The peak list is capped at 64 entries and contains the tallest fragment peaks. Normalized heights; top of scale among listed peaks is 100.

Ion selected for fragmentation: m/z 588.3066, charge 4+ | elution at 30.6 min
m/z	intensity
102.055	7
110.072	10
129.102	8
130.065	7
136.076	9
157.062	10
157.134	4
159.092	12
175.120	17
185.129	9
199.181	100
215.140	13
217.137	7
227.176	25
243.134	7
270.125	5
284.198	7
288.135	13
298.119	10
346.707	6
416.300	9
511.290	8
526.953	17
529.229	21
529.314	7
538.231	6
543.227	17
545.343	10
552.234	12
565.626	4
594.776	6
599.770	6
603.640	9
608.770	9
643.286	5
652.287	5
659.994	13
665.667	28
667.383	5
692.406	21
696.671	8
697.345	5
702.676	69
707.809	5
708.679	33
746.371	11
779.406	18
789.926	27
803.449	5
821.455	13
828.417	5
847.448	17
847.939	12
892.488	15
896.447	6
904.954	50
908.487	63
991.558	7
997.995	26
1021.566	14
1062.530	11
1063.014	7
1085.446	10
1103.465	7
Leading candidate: LIEWDDYRTHISEFELKR [99%]
Modified residues: none
Mass error: +9.3 ppm
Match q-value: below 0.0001
Protein match: Glutamine synthetase, type I (glnA, Q725N2)
Neutral mass: 2349.197 Da
Marked peaks:
175.120  y1
416.300  y3
545.343  y4
692.406  y5
346.707  y5²⁺
821.455  y6
908.487  y7
1021.566  y8
511.290  y8²⁺
789.926  y12²⁺
526.953  y12³⁺
847.448  y13²⁺
904.954  y14²⁺
603.640  y14³⁺
997.995  y15²⁺
665.667  y15³⁺
708.679  y16³⁺
746.371  y17³⁺
227.176  b2
803.449  y6-H2O
896.447  y14-NH3²⁺
199.181  a2
215.140  internal IE-CO
243.134  internal IE
102.055  imm E
110.072  imm H
136.076  imm Y
159.092  imm W

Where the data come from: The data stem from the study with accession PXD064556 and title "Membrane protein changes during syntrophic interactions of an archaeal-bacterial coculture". Species in the dataset: Nitratidesulfovibrio vulgaris str. Hildenborough and Methanococcus maripaludis S2. The sample: material: whole cells; medium: CCMA medium, anaerobic, 37 °C; time: stationary phase. The proteins were cleaved with trypsin. Measured on Orbitrap Exploris 480 (HCD).